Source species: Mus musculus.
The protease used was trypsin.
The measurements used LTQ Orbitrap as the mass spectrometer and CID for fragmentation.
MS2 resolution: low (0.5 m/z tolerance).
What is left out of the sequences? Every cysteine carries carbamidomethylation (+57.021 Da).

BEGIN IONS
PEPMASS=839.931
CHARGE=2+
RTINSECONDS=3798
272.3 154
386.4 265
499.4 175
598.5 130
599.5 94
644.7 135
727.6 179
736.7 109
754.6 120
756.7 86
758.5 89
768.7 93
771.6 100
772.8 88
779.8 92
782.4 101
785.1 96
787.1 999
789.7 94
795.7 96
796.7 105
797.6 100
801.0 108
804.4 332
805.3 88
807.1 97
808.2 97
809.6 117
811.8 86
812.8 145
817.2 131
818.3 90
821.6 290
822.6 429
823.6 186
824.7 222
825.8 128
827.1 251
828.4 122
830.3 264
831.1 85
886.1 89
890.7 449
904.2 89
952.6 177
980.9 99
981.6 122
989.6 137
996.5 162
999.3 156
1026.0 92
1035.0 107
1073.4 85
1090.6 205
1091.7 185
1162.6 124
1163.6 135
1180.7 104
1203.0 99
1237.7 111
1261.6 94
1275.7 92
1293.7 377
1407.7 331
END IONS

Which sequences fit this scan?
AQNQFTVYEVLNPR - almost certain

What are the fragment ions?
y2	272.3
y3	386.4
y4	499.4
y5	598.5
y6	727.6
y7	890.7
y8	989.6
y9	1090.6
y10	1237.7
y13^2+	804.4
b8	952.6
b10	1180.7
b11	1293.7
b12	1407.7
b7-H2O	771.6
b10-H2O	1162.6
b10-NH3	1163.6
b11-H2O	1275.7